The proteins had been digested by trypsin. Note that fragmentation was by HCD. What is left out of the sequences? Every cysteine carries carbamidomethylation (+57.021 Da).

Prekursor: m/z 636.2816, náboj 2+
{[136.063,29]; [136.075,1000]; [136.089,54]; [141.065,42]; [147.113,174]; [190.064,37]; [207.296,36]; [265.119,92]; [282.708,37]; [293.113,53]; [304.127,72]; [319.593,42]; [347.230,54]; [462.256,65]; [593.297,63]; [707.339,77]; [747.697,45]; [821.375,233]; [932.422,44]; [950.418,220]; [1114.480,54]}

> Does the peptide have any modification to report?
Negative.

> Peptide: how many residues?
Residue count: 11.

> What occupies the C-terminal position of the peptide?
Lysine (K).

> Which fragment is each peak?
147.113	y1
347.230	y3
462.256	y4
593.297	y5
707.339	y6
821.375	y7
950.418	y8
932.422	y8-H2O
141.065	b2-H2O
304.127	b3-H2O
265.119	internal TY
293.113	internal YE
136.075	immonium Y

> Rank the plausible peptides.
GTYENNMDSIK
Confidence: 99%